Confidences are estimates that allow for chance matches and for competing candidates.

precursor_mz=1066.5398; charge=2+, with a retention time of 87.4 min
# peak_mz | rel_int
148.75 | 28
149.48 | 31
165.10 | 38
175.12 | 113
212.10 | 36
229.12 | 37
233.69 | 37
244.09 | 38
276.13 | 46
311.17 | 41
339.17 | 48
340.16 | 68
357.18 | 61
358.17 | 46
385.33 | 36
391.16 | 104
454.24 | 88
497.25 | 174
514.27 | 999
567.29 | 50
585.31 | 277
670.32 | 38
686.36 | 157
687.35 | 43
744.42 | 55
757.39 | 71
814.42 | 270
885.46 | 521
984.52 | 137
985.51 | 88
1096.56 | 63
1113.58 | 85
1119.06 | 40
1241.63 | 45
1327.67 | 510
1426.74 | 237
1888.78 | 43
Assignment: TTFQDLVSQQVAGATAPGANR (confident)
Formula: C90H146N28O32
Calculated monoisotopic mass: 2131.0658 Da
Precursor mass error: -0.4 ppm
Matched intensity: 78%
Bonds covered: 10 of 20
Species: Priestia megaterium
Precursor neutral mass: 2131.065 Da
Peak labels:
514.27 y5
885.46 y10
1327.67 y14
585.31 y6
814.42 y9
1426.74 y15
497.25 y5-17
686.36 y7
984.52 y11
175.12 y1
391.16 internal FQD
757.39 y8
340.16 internal PGAN
276.13 internal FQ
244.09 internal QD
229.12 internal DL

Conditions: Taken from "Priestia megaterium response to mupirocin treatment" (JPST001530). Species sampled: Priestia megaterium NBRC 15308 = ATCC 14581. The peptides result from digestion with trypsin. Recorded on Q Exactive.